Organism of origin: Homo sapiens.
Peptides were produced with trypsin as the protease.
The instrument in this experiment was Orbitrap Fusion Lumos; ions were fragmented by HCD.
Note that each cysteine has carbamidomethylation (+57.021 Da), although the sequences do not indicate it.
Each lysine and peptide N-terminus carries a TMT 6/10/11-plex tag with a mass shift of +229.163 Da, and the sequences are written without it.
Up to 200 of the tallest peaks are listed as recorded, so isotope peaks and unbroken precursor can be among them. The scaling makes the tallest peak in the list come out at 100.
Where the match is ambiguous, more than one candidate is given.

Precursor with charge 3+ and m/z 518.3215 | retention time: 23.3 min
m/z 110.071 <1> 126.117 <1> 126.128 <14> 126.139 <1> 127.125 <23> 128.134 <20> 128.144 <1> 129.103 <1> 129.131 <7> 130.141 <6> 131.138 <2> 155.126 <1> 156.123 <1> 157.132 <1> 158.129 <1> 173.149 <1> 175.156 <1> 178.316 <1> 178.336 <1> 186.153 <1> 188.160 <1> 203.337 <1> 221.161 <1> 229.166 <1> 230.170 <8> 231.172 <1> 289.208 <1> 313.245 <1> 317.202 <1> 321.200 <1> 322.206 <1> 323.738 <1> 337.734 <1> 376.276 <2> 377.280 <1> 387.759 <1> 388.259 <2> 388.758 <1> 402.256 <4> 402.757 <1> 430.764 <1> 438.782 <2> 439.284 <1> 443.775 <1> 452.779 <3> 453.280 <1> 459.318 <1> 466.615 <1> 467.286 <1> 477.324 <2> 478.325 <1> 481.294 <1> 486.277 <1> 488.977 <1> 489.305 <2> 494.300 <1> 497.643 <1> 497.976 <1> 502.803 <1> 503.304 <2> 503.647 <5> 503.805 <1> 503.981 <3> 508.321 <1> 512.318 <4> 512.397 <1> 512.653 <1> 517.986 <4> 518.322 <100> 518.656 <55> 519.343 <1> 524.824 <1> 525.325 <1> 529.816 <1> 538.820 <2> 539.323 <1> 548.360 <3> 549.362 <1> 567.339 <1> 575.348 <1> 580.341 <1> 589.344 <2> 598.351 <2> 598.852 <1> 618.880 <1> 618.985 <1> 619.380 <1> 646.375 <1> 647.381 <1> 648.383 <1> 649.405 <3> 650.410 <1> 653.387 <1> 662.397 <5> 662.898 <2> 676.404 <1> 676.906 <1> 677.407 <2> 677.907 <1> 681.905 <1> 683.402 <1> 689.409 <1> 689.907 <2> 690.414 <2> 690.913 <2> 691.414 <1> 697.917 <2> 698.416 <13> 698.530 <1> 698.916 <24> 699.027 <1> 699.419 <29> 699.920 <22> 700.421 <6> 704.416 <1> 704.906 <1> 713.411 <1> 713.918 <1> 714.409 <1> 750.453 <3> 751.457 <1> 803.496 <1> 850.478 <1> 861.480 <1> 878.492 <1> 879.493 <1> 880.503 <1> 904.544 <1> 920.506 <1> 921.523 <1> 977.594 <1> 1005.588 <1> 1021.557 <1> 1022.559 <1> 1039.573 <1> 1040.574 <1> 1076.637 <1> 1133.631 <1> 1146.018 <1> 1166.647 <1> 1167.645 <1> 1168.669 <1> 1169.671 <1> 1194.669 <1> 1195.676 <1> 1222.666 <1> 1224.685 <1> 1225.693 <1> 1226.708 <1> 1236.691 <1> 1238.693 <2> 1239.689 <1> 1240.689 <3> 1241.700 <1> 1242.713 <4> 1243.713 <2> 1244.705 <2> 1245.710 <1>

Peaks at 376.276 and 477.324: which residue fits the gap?
They sit 101.048 apart, and that matches threonine (T) (residue mass 101.048).

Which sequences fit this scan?
SKETTATK (99%)

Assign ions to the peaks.
m/z 518.322: parent+++
m/z 518.656: parent+++ M+1
m/z 127.125: reporter ion
m/z 128.134: reporter ion
m/z 126.128: reporter ion
m/z 230.170: whole tag
m/z 129.131: reporter ion
m/z 130.141: reporter ion
m/z 512.318: parent-H2O+++
m/z 402.256: b3++
m/z 548.360: y3
m/z 452.779: b4++
m/z 750.453: y5
m/z 649.405: y4
m/z 503.304: b5++
m/z 477.324: y2
m/z 376.276: y1
m/z 538.820: b6++
m/z 589.344: b7++
m/z 131.138: reporter ion
m/z 879.493: y6
m/z 512.653: parent-H2O+++ M+1
m/z 618.880: y7++
m/z 619.380: y7++ M+1
m/z 337.734: b2++
m/z 402.757: b3++ M+1
m/z 317.202: b1
m/z 453.280: b4++ M+1
m/z 539.323: b6++ M+1
m/z 650.410: y4 M+1
m/z 1076.637: b6
m/z 289.208: a1
m/z 751.457: y5 M+1
m/z 580.341: b7-H2O++
m/z 503.805: b5++ M+1
m/z 494.300: b5-H2O++
m/z 126.117: reporter ion
m/z 478.325: y2 M+1
m/z 1005.588: b5
m/z 861.480: y6-H2O
m/z 231.172: whole tag M+1
m/z 529.816: b6-H2O++
m/z 904.544: b4
m/z 459.318: y2-H2O
m/z 880.503: y6 M+1
m/z 549.362: y3 M+1
m/z 443.775: b4-H2O++
m/z 377.280: y1 M+1
m/z 803.496: b3